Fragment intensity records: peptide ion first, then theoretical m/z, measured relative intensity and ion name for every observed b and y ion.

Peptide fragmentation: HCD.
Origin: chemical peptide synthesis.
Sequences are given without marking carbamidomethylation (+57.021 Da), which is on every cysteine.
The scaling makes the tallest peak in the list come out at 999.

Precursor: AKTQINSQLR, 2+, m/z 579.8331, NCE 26
175.119	72	y1
200.139	504	b2
288.203	38	y2
301.187	103	b3
416.262	22	y3
429.246	54	b4
480.267	92	y8^2
503.294	81	y4
542.330	79	b5
544.315	197	y9^2
617.337	338	y5
656.373	22	b6
730.421	277	y6
858.479	309	y7
871.463	19	b8
959.527	999	y8
984.547	27	b9

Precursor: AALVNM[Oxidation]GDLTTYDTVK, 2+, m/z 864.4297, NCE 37
143.081	278	b2
147.113	213	y1
246.181	125	y2
256.166	999	b3
347.229	260	y3
355.234	60	b4
462.256	277	y4
469.277	20	b5
625.319	275	y5
687.316	12	y12^2
726.367	318	y6
788.361	12	b8
827.415	328	y7
940.499	205	y8
1055.526	83	y9
1112.547	319	y10
1259.582	36	y11
1373.625	57	y12

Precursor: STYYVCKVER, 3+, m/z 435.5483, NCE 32
175.119	410	y1
189.087	283	b2
202.119	7	y3^2
266.166	23	y4^2
304.162	161	y2
346.181	435	y5^2
352.150	7	b3
395.716	450	y6^2
403.230	361	y3
477.247	628	y7^2
531.325	421	y4
558.779	347	y8^2
609.303	35	y9^2
614.282	31	b5
691.356	999	y5
790.424	706	y6
953.487	216	y7
1116.551	7	y8

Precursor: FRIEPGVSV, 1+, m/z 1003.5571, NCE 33
304.177	289	b2
417.261	66	b3
458.261	743	y5
546.303	999	b4
587.304	30	y6
700.378	47	b6
700.388	47	y7
799.446	61	b7
856.489	50	y8
886.478	130	b8

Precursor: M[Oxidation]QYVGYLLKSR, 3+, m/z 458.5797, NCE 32
175.119	283	y1
195.627	33	y3^2
252.169	119	y4^2
262.151	283	y2
276.101	189	b2
308.711	170	y5^2
390.242	878	y6^2
390.246	878	y3
418.753	763	y7^2
439.165	110	b3
468.287	639	y8^2
503.330	999	y4
538.233	26	b4
549.819	209	y9^2
556.794	10	b9^2
595.254	72	b5
600.310	18	b10^2
613.848	28	y10^2
616.414	466	y5
758.318	31	b6
779.477	103	y6
836.499	598	y7
935.567	89	y8